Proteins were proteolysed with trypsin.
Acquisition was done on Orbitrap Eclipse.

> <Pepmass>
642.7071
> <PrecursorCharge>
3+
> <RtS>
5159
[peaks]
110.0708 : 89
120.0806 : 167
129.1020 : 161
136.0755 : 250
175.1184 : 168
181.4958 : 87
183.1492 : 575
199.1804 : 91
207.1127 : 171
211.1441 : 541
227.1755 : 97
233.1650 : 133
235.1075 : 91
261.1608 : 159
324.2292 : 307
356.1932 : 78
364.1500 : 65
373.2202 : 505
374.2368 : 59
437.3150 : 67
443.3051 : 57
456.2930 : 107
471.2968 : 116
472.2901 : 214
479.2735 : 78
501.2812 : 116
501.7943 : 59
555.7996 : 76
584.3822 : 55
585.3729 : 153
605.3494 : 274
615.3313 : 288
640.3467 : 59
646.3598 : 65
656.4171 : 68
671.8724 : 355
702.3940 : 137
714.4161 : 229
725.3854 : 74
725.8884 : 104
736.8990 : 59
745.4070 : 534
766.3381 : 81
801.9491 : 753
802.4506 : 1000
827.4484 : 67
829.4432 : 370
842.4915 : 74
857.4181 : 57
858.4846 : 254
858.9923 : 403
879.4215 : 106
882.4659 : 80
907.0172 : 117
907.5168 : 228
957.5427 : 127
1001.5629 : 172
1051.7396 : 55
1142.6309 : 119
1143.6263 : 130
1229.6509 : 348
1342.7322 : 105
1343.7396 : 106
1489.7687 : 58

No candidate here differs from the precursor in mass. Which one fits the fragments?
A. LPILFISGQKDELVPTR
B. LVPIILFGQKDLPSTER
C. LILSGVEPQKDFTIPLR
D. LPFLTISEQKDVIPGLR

A (LPILFISGQKDELVPTR).

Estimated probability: 0.99
Identified fragments: y1+ = 175.1184, y3+ = 373.2202, y4+ = 472.2901, y5+ = 585.3729, y6+ = 714.4161, y7+ = 829.4432, y8+ = 957.5427, y8++ = 479.2735, y11+ = 1229.6509, y11++ = 615.3313, y12+ = 1342.7322, y12++ = 671.8724, y13++ = 745.4070, y14++ = 801.9491, y15++ = 858.4846, y16++ = 907.0172, b2+ = 211.1441, b3+ = 324.2292, b4+ = 437.3150, b5+ = 584.3822, y3-NH3+ = 356.1932, y13-NH3++ = 736.8990, a2+ = 183.1492, IL-CO internal = 199.1804, IL internal = 227.1755, LF-CO internal = 233.1650, LF internal = 261.1608, PILF internal = 471.2968, Imm-F = 120.0806, y14++ 13C = 802.4506, y15++ 13C = 858.9923, y16++ 13C = 907.5168, y12+ 13C = 1343.7396